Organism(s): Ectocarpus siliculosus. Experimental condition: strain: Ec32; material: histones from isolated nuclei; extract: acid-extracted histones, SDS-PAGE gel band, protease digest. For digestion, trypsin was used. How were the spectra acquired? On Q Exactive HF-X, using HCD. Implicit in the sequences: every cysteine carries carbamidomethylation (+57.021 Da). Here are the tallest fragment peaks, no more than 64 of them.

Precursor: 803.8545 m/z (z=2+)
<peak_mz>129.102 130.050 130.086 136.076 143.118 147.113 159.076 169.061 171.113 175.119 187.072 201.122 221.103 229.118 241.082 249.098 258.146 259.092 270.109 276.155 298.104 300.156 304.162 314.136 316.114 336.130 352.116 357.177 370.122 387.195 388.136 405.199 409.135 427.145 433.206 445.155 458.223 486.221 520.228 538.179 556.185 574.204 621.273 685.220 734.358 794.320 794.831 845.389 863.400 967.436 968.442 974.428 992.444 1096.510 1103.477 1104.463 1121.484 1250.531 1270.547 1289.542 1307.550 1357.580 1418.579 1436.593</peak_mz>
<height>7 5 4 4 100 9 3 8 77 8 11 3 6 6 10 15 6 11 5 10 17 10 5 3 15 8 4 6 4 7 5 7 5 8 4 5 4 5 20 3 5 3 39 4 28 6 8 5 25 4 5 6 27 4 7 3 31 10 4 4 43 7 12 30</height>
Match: AVEGEEEELTDEEK
Estimated confidence: 0.99
Also possible: nothing close
Modifications: none; Elemental formula: C65H103N15O32; Error: +3.2 ppm; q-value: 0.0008; Species: Ectocarpus siliculosus; Observed mass: 1605.694 Da; Termini: one end was not made by the enzyme; Residues whose order the peaks leave open: A1-V2
Assignments: y1-H2O (129.102), y1-NH3 (130.086), a2 (143.118), y1 (147.113), int(EG-CO) (159.076), int(EG-H2O) (169.061), b2 (171.113), int(EG) (187.072), int(VE-CO) (201.122), int(VE) (229.118), int(EE-H2O) (241.082), y2-H2O (258.146), int(EE) (259.092), y2 (276.155), int(EGE-H2O) (298.104), b3 (300.156), int(EGE) (316.114), b4 (357.177), int(EEE-H2O) (370.122), int(EEE) (388.136), y3 (405.199), int(EGEE) (445.155), a5 (458.223), b5 (486.221), y4 (520.228), y5 (621.273), y6 (734.358), y7-H2O (845.389), y7 (863.400), y8-H2O (974.428), y8 (992.444), y9-H2O (1103.477), y9-NH3 (1104.463), y9 (1121.484), y10 (1250.531), y11-H2O (1289.542), y11 (1307.550), y12-H2O (1418.579), y12 (1436.593)